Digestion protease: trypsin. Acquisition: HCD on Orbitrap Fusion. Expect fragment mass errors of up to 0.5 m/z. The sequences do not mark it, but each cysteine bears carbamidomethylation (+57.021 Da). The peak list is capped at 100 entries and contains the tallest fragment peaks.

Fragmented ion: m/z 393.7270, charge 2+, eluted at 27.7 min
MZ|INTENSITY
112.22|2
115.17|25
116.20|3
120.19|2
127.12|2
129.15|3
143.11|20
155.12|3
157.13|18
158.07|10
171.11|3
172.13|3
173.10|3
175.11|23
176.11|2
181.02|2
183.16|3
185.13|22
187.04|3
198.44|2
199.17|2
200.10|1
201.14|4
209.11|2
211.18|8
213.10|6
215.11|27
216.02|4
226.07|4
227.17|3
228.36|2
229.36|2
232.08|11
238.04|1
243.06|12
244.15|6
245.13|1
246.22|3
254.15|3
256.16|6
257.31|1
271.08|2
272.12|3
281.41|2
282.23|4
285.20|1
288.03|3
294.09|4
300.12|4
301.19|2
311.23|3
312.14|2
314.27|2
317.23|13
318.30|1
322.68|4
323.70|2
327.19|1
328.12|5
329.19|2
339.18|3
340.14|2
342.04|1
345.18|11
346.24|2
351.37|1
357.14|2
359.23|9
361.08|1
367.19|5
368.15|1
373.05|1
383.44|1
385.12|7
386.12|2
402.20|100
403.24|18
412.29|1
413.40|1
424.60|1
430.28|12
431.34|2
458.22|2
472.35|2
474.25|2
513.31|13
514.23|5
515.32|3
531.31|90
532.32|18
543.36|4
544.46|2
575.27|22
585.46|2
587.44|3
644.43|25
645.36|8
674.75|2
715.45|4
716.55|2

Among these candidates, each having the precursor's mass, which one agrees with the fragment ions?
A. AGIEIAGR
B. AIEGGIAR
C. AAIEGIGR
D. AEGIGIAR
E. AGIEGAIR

AAIEGIGR, candidate C.

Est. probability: 0.99
Interpreted peaks:
115.17	a2
143.11	b2
157.13	y1-H2O
175.11	y1
215.11	y2-NH3
232.08	y2
256.16	b3
345.18	y3
367.19	b4-H2O
368.15	b4-H2O iso1
402.20	y4
403.24	y4 iso1
513.31	y5-H2O
531.31	y5
532.32	y5 iso1
644.43	y6
645.36	y6 iso1
715.45	y7
716.55	y7 iso1